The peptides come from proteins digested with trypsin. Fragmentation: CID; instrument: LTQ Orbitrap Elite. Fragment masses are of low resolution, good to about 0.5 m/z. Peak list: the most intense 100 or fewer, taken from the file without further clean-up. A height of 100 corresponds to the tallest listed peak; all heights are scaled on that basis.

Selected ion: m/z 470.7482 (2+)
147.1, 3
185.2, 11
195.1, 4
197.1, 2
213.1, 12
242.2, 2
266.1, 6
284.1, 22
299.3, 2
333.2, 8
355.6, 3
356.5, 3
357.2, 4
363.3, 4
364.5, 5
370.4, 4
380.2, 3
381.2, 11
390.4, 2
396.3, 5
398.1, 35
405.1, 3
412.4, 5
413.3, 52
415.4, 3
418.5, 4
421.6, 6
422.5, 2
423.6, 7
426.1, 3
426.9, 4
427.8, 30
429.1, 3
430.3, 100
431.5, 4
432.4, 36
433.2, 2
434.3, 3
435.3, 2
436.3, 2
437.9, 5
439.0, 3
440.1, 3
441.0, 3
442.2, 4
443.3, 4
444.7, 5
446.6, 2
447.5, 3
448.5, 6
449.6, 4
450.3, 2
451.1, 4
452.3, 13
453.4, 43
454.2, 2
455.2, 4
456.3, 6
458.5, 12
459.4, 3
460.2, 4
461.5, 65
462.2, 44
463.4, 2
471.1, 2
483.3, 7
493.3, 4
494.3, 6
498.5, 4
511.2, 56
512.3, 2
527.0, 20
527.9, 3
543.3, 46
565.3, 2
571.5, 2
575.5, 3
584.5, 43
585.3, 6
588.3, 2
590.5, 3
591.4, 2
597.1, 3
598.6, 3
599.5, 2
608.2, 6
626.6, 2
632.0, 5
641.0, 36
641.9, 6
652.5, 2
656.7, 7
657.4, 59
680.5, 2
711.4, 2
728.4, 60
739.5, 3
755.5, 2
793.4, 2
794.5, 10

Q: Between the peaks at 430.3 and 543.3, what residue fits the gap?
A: Taking the difference yields 113.0, in agreement with leucine or isoleucine (L/I), residue mass 113.1.

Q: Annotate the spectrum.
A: [(147.1, "y1 +K"), (333.2, "y2 +W"), (430.3, "y3 +P"), (543.3, "y4 +I"), (657.4, "y5 +N"), (728.4, "y6 +A"), (213.1, "b2 +DP"), (284.1, "b3 +A"), (398.1, "b4 +N"), (511.2, "b5 +I"), (608.2, "b6 +P"), (794.5, "b7 +W"), (711.4, "y6-NH3"), (195.1, "b2-H2O"), (266.1, "b3-H2O"), (380.2, "b4-H2O"), (381.2, "b4-NH3"), (493.3, "b5-H2O"), (494.3, "b5-NH3"), (185.2, "a2"), (413.3, "y7++ or y3-NH3"), (461.5, "prec-H2O++"), (512.3, "b5 isotope")]

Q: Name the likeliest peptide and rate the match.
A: DPANIPWK (confidence 99%)

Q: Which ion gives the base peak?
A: The ion at m/z 430.3 is y3, corresponding to the last 3 residues (PWK), charge 1+.

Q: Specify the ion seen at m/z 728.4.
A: The ion at m/z 728.4 is y6, corresponding to the last 6 residues (ANIPWK), charge 1+.

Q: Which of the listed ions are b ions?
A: b2, b3, b4, b5, b6 and b7.